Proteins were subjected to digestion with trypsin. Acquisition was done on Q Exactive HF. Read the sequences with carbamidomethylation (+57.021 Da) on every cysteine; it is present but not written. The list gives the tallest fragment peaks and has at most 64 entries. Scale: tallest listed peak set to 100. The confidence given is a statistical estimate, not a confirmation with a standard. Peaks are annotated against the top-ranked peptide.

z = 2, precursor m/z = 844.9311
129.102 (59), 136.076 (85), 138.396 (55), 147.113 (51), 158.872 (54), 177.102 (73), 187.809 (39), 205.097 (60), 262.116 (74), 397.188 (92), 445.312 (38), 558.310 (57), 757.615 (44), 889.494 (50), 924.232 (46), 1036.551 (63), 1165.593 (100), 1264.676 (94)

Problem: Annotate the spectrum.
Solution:
- y1 +K, 147.113
- y4 +GLK, 445.312
- y8, 889.494
- y9 +F, 1036.551
- y10 +E, 1165.593
- y11 +V, 1264.676
- b2 +GF, 205.097
- b3 +G, 262.116
- y1-18, 129.102
- a2, 177.102
- Imm-Y, 136.076

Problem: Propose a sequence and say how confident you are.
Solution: {"GFGYVEFETVDGLKK": "confident, 99%"}

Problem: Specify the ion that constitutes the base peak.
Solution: m/z: 1165.593 | Ion: y10 | Description: the last 10 residues (EFETVDGLKK), charge 1+

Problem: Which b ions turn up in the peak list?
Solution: b2 and b3.